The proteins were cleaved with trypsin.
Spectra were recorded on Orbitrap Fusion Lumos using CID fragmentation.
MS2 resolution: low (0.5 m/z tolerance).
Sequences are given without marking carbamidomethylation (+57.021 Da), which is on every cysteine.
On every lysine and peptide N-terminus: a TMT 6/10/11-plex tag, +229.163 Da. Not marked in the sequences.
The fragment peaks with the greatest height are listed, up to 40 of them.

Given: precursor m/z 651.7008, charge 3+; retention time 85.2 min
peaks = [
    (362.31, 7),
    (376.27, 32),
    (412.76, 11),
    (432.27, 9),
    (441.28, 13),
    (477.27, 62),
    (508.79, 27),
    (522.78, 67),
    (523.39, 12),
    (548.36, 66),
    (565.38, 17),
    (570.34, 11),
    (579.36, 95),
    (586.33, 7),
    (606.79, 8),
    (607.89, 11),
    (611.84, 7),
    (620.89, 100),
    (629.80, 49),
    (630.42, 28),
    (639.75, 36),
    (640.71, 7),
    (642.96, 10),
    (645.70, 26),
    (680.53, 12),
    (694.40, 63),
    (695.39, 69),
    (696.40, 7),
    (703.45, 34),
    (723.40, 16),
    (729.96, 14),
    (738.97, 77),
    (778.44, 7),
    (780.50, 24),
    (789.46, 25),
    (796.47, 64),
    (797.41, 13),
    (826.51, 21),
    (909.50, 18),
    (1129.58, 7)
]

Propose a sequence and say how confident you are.
  EAVGHTGYLTFATK [99%]

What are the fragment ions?
362.31 is b5++ | 376.27 is y1+ | 412.76 is b6++ | 432.27 is b7-H2O++ | 441.28 is b7++ | 477.27 is y2+ | 508.79 is y12+++ | 522.78 is b8++ | 548.36 is y3+ | 565.38 is y8++ | 570.34 is b9-H2O++ | 579.36 is b9++ | 586.33 is b4+ | 606.79 is y9-H2O++ | 620.89 is b10-H2O++ | 629.80 is b10++ | 645.70 is parent-H2O+++ | 694.40 is b11-H2O++ | 695.39 is y4+ | 696.40 is y4+ 13C | 703.45 is b11++ | 723.40 is b5+ | 729.96 is b12-H2O++ | 738.97 is b12++ | 778.44 is y5-H2O+ | 780.50 is b13-H2O++ | 796.47 is y5+ | 797.41 is y5+ 13C | 909.50 is y6+ | 1129.58 is y8+